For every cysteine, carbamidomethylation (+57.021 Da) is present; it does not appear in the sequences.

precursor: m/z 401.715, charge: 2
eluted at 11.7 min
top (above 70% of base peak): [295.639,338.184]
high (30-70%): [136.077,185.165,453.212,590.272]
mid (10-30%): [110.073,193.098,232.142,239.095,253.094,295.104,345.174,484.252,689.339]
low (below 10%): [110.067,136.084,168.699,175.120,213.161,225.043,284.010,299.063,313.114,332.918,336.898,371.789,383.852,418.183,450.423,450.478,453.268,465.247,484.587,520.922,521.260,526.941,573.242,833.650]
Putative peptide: IVHDYR
ID confidence: very high, 98%
Residues the ladder does not order: none
Ion assignments: 110.073 H immonium, 136.077 Y immonium, 175.120 y1, 185.165 a2, 213.161 b2, 253.094 int. HD, 295.639 y4^2+, 338.184 y2, 345.174 y5^2+, 453.212 y3, 465.247 b4, 573.242 y4-17, 590.272 y4, 689.339 y5

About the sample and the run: Biological source: Homo sapiens. The protease here was trypsin. The data were collected using HCD fragmentation.